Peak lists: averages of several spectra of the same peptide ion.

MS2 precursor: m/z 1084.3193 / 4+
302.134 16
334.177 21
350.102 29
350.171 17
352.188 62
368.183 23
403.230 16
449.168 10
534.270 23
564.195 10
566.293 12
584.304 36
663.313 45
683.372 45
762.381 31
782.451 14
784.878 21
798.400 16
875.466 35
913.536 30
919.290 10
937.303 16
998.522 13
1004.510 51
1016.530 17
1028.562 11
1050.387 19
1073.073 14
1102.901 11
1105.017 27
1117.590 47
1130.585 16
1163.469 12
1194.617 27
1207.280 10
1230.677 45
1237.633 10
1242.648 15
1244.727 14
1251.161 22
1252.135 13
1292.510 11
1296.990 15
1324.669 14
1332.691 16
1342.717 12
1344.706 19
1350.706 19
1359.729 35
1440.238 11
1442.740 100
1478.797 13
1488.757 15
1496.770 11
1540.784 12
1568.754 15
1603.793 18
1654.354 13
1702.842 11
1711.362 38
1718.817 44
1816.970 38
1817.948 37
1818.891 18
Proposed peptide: SDVLFNFNKATLKPEGQAALDQLYSQLSNLDPKDGSVVVL (probable)
Intensity explained: 24%
Backbone bonds with an ion: 14 of 39
Protein: Outer membrane protein A (ompA, P0A910)
Species: Escherichia coli
Residues the ladder does not order: S1-V3, L4-T11, P14-A19, S25-Q26, S28-L30, P32-L40
Peak labels:
b3 302.134
internal PKDGSV 584.304
y9 913.536
b19++ 1016.530
y10 1028.562
b20++ 1073.073
b30+++ 1102.901
b21++ 1130.585
b22++ 1194.617
b11 1237.633
b23-NH3++ 1242.648
b23++ 1251.161
b24++ 1332.691
y13 1342.717
b12 1350.706
b26++ 1440.238
b13 1478.797
b27++ 1496.770
b31-NH3++ 1702.842
b31++ 1711.362

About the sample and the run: The sample comes from Escherichia coli. Spectra were acquired by HCD fragmentation.